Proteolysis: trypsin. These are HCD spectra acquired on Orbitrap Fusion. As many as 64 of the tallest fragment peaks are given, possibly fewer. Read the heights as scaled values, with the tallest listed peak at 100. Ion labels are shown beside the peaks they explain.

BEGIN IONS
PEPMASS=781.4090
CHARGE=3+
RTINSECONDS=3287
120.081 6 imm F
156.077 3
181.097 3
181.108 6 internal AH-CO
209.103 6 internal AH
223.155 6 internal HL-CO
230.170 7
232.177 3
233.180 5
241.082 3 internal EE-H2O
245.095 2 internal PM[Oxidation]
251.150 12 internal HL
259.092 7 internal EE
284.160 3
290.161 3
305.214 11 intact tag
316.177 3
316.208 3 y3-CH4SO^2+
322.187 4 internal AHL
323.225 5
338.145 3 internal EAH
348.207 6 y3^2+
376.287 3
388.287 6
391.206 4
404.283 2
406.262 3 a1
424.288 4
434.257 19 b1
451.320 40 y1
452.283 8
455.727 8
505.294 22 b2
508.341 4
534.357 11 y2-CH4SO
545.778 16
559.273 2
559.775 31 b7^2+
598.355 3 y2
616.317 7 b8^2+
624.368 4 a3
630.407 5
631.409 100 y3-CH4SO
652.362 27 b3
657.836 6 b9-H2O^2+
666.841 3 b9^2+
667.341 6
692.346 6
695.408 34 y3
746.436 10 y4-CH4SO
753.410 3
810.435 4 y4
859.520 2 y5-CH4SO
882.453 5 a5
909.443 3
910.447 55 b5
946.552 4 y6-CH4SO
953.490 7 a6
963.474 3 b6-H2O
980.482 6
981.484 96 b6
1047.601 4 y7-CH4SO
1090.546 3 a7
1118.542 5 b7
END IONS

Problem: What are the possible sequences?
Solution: [TMTpro]-EAFEEAHLTSLDPM[Oxidation]K[TMTpro]
Est. probability: 0.99

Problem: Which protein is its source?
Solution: Pyridoxine-5'-phosphate oxidase (Pnpo, O88794), residues 46 to 60.